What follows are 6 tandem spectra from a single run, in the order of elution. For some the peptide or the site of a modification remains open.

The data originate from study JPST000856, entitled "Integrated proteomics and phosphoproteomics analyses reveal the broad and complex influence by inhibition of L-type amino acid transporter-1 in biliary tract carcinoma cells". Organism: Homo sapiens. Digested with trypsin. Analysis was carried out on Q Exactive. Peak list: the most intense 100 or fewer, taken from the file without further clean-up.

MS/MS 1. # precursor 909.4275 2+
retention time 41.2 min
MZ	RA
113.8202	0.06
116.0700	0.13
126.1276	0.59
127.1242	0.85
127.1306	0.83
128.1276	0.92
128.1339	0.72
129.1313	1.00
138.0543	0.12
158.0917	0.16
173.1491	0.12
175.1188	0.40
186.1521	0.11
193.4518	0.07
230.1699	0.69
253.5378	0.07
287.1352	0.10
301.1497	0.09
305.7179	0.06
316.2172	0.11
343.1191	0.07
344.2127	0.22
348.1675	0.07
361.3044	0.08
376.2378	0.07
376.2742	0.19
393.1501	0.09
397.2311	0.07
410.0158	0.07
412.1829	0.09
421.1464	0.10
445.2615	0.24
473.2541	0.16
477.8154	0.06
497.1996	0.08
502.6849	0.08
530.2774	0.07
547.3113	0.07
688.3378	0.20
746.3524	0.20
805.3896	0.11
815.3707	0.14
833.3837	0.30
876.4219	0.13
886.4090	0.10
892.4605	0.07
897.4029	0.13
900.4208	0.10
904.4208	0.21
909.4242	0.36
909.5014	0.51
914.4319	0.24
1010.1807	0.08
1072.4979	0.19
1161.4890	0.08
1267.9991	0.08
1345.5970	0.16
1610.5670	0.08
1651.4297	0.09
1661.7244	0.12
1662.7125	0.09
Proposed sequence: [+229.1629]-NEGSESAPEGQAQQ[+0.9840]R - 80% / [+229.1629]-NEGSESAPEGQAQ[+0.9840]QR - 10% / [+229.1629]-NEGSESAPEGQ[+0.9840]AQQR - 5%
Annotation under the best match: reporter (126.13); reporter (127.12); reporter (127.13); reporter (128.13); reporter (128.13); reporter (129.13); y1-NH3 (158.09); y1 (175.12); whole tag (230.17); y2-NH3 (287.14); a1 (316.22); b1 (344.21); internal-PEGQ (412.18); a2 (445.26); b2 (473.25); b3 (530.28); y6 (688.34); b5 (746.35); a6 (805.39); b6-H2O (815.37); b6 (833.38); a7 (876.42); b7-H2O (886.41); y8-NH3 (897.40); precursor-H2O^2 (900.42); b7 (904.42); precursor^2 (909.42); y8 (914.43); y10 (1072.50); y13 (1345.60)

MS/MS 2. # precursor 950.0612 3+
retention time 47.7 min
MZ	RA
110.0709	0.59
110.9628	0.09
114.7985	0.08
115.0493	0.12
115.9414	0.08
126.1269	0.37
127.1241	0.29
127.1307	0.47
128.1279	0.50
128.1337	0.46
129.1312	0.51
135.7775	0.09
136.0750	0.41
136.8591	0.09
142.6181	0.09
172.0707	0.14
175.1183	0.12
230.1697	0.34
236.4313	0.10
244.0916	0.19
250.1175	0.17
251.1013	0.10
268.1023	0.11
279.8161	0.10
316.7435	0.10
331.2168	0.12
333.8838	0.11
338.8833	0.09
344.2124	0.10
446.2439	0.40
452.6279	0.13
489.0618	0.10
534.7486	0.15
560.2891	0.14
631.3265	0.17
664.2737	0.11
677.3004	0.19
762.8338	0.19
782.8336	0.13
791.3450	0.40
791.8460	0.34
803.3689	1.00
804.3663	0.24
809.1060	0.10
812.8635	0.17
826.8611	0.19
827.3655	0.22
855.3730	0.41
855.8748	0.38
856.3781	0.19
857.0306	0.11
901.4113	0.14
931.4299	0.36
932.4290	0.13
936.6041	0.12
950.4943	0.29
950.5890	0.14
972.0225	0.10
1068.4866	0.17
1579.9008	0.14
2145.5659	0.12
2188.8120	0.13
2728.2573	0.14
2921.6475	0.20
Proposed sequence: [+229.1629]-TDNAGDQHGGGGGGGGGAGAAGGGGGGENYDD - 90%
Chemical formula: C107[13C]4H163N38[15N]O50
Precursor mass error: +3.6 ppm
Cleavages seen: 12 of 31
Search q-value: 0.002
Annotation: Imm-H (110.07); internal-GG (115.05); reporter (126.13); reporter (127.12); reporter (127.13); reporter (128.13); reporter (128.13); reporter (129.13); Imm-Y (136.08); internal-GGG (172.07); whole tag (230.17); internal-DQ (244.09); b1 (331.22); b2 (446.24); b8^2 (534.75); b3 (560.29); b4 (631.33); b13^2 (677.30); b16^2 (762.83); b17-NH3^2 (782.83); b17^2 (791.35); b17^2+i (791.85); b6 (803.37); b6+i (804.37); b18^2 (826.86); b18^2+i (827.37); b19^2 (855.37); b19^2+i (855.87); b19^2+2i (856.38); b7 (931.43); b7+i (932.43); b8 (1068.49)

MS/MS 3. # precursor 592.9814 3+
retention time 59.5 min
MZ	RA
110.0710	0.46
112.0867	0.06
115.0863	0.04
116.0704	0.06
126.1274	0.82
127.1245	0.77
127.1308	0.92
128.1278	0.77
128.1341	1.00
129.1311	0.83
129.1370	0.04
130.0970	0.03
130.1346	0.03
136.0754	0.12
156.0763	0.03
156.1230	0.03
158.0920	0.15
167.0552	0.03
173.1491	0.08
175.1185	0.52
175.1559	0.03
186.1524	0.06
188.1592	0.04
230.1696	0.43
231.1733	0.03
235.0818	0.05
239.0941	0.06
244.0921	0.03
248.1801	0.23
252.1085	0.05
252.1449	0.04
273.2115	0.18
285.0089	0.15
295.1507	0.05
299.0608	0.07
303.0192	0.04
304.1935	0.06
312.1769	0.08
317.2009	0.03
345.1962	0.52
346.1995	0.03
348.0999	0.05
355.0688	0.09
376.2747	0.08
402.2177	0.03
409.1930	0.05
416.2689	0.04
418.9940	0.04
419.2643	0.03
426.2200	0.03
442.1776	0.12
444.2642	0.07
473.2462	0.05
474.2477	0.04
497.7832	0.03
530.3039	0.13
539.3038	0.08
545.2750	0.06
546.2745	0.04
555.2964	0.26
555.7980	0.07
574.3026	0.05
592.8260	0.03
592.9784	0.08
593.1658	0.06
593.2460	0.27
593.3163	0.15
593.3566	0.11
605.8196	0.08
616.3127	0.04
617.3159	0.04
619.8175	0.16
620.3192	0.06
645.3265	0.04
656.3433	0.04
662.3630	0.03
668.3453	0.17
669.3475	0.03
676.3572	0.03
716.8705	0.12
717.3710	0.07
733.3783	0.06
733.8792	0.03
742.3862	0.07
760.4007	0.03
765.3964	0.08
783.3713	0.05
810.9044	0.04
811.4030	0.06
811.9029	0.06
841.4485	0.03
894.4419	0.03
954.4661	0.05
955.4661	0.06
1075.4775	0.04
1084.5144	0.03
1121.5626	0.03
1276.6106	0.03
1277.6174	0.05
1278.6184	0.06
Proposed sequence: [+229.1629]-N[+0.9840]K[+229.1629]YEDEINHR - 99%
Chemical formula: C71[13C]8H123N19[15N]2O25
Precursor mass error: +0.9 ppm
Cleavages seen: 8 of 9
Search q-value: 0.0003
Annotation: Imm-H (110.07); Imm-R-NH3 (112.09); reporter (126.13); reporter (127.12); reporter (127.13); reporter (128.13); reporter (128.13); reporter (129.13); reporter (129.14); reporter (130.13); Imm-Y (136.08); y1-NH3 (158.09); y1 (175.12); whole tag (230.17); whole tag+i (231.17); internal-NH (252.11); y2-NH3 (295.15); y2 (312.18); a1 (317.20); b1 (345.20); b1+i (346.20); y3-NH3 (409.19); y3 (426.22); b4^2 (497.78); y4 (539.30); b5^2 (555.30); b5^2+i (555.80); precursor^3 (592.98); precursor^3+i (593.32); b6^2 (619.82); b6^2+i (620.32); y5 (668.35); y5+i (669.35); b7^2 (676.36); y9^2 (716.87); y9^2+i (717.37); b8^2 (733.38); b8^2+i (733.88); internal-K[+229.1629]YED (765.40); y6 (783.37); y8 (1075.48)

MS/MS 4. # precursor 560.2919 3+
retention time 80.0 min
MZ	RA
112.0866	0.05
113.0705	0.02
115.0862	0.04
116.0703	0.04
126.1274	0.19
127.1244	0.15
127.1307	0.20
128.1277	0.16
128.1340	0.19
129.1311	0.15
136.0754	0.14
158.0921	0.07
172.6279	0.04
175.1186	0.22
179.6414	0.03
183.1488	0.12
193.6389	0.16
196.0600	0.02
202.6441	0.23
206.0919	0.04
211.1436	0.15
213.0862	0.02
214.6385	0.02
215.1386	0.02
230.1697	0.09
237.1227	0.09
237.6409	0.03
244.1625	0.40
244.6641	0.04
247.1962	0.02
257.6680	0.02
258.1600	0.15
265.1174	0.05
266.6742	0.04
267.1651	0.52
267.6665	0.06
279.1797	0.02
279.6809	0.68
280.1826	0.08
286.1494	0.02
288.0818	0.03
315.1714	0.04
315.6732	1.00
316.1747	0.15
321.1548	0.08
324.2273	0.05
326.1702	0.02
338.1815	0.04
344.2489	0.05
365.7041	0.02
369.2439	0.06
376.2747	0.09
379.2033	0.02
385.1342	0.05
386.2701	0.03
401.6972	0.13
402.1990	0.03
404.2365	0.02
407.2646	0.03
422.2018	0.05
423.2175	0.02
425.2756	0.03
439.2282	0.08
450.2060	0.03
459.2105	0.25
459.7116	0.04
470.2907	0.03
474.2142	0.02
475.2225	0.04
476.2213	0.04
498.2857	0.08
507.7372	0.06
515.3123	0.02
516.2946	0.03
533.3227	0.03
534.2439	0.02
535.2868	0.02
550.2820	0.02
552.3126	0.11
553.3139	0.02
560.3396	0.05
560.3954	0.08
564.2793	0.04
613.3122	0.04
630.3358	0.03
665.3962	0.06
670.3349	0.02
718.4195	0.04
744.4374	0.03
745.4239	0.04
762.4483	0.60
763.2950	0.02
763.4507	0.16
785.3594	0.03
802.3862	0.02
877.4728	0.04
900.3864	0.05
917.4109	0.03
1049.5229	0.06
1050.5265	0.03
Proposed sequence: [+229.1629]-RQ[+0.9840]N[+0.9840]GDDPLLTYR - 99%
Chemical formula: C69[13C]4H116N19[15N]O25
Precursor mass error: +0.8 ppm
Cleavages seen: 10 of 11
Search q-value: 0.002
Annotation: Imm-R-NH3 (112.09); reporter (126.13); reporter (127.12); reporter (127.13); reporter (128.13); reporter (128.13); reporter (129.13); Imm-Y (136.08); y1-NH3 (158.09); y1 (175.12); internal-PL-CO (183.15); b1^2 (193.64); internal-PL (211.14); internal-DP (213.09); internal-LT (215.14); whole tag (230.17); internal-TY-CO (237.12); b2^2 (258.16); internal-TY (265.12); internal-N[+0.9840]GD (288.08); b3^2 (315.67); b3^2+i (316.17); y2-NH3 (321.15); internal-PLL (324.23); internal-DPL (326.17); y2 (338.18); internal-GDDP (385.13); b1 (386.27); b5^2 (401.70); b5^2+i (402.20); y3-NH3 (422.20); internal-PLLT (425.28); y3 (439.23); b6-H2O^2 (450.21); b6^2 (459.21); b6^2+i (459.71); b2-NH3 (498.29); b7^2 (507.74); b2 (515.31); y4-NH3 (535.29); y4 (552.31); y4+i (553.31); b8^2 (564.28); b3-NH3 (613.31); b3 (630.34); y5 (665.40); b4-NH3 (670.33); y6-H2O (744.44); y6-NH3 (745.42); y6 (762.45); y6+i (763.45); b5-NH3 (785.36); b5 (802.39); y7 (877.47); b6-NH3 (900.39); b6 (917.41); y9 (1049.52); y9+i (1050.53)

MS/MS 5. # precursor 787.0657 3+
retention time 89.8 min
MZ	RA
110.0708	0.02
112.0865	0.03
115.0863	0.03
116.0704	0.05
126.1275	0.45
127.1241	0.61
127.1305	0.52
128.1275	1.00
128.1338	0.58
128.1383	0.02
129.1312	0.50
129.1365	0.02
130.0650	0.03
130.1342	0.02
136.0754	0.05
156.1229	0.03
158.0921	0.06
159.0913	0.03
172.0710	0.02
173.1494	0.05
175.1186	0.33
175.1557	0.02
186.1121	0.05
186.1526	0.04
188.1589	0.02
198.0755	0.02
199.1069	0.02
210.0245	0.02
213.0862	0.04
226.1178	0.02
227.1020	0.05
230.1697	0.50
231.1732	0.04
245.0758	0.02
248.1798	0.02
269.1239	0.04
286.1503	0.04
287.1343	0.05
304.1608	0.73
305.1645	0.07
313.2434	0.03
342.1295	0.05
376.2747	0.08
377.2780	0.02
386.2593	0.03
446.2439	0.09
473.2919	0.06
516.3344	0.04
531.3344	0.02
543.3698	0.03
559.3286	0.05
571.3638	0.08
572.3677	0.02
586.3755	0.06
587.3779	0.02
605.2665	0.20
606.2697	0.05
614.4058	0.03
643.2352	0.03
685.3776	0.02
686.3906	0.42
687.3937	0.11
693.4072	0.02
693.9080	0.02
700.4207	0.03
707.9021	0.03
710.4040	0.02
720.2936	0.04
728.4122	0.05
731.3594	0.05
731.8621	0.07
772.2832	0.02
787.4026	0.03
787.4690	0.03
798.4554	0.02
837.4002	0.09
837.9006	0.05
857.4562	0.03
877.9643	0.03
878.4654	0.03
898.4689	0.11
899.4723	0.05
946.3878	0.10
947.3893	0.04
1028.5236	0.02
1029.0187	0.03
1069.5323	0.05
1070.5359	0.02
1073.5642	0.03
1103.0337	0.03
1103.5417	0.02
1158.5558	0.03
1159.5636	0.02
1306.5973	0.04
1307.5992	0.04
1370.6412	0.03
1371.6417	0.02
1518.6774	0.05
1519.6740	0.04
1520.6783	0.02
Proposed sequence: [+229.1629]-IK[+100.0160]DPDASK[+229.1629]PEDWDER - 90%
Chemical formula: C97[13C]8H161N23[15N]2O36
Precursor mass error: +0.3 ppm
Cleavages seen: 8 of 14
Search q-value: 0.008
Annotation: Imm-R-NH3 (112.09); reporter (126.13); reporter (127.12); reporter (127.13); reporter (128.13); reporter (128.13); reporter (128.14); reporter (129.13); reporter (129.14); reporter (130.13); y1-NH3 (158.09); Imm-W (159.09); y1 (175.12); internal-PE-CO (199.11); internal-DP (213.09); internal-PE (227.10); whole tag (230.17); whole tag+i (231.17); internal-ED (245.08); y2-H2O (286.15); y2-NH3 (287.13); y2 (304.16); y2+i (305.16); internal-PED (342.13); internal-ASK[+229.1629] (516.33); a2 (543.37); b2 (571.36); b2+i (572.37); y4 (605.27); y4+i (606.27); internal-PEDWD (643.24); b3 (686.39); b3+i (687.39); y5 (720.29); internal-PDASK[+229.1629] (728.41); y10^2 (731.36); y10^2+i (731.86); y12^2 (837.40); y12^2+i (837.90); b11^2 (877.96); b11^2+i (878.47); b5 (898.47); b5+i (899.47); y7 (946.39); y7+i (947.39); b13^2 (1028.52); b13^2+i (1029.02)

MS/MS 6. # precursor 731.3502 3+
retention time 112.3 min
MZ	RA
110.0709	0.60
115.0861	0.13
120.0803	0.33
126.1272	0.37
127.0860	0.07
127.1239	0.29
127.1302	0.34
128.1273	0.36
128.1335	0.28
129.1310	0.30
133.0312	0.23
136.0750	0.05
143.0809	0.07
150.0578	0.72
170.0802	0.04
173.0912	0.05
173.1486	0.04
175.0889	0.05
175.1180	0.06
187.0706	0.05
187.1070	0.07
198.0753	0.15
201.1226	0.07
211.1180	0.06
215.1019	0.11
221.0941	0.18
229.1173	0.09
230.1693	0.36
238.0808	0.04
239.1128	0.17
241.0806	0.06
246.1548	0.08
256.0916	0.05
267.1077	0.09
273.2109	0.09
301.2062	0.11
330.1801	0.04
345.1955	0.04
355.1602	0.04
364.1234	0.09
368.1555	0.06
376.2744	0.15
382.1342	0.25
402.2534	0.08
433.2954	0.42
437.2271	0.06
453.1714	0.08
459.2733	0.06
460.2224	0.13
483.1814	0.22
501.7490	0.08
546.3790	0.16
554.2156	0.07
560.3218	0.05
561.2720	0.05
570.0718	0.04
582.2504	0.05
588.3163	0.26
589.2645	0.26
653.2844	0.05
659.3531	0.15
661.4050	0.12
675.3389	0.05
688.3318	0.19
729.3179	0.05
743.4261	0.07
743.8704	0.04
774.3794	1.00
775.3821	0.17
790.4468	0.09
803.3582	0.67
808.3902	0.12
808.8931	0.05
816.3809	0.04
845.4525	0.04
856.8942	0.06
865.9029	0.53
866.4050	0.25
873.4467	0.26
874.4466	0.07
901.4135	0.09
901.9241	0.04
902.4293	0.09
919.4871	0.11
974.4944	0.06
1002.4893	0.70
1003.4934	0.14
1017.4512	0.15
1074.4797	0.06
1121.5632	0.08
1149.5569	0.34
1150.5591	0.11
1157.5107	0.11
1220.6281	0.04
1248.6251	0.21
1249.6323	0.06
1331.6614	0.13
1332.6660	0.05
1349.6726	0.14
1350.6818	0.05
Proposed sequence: [+229.1629]-ATGEADVEFVTHEDAVAAM - 99%
Chemical formula: C91[13C]4H147N22[15N]O34S
Precursor mass error: -0.8 ppm
Cleavages seen: 17 of 18
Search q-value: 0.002
Annotation: Imm-H (110.07); internal-AA-CO (115.09); Imm-F (120.08); reporter (126.13); reporter (127.12); reporter (127.13); reporter (128.13); reporter (128.13); reporter (129.13); internal-AA (143.08); y1 (150.06); internal-GE (187.07); internal-DV-CO (187.11); internal-VT (201.12); internal-TH-CO (211.12); internal-DV (215.10); y2 (221.09); internal-VE (229.12); whole tag (230.17); internal-TH (239.11); internal-HE (267.11); a1 (273.21); b1 (301.21); internal-HED-H2O (364.12); internal-THE (368.16); internal-HED (382.13); b2 (402.25); internal-HEDA (453.17); b3 (459.27); internal-THED (483.18); a4 (560.32); b4 (588.32); b5 (659.35); b12^2 (743.87); b6 (774.38); b6+i (775.38); b13^2 (808.39); b13^2+i (808.89); a7 (845.45); b14-H2O^2 (856.89); b14^2 (865.90); b14^2+i (866.41); b7 (873.45); b7+i (874.45); b15^2 (901.41); a8 (974.49); b8 (1002.49); b8+i (1003.49); a9 (1121.56); b9 (1149.56); b9+i (1150.56); a10 (1220.63); b10 (1248.63); b10+i (1249.63); b11-H2O (1331.66); b11-H2O+i (1332.67); b11 (1349.67); b11+i (1350.68)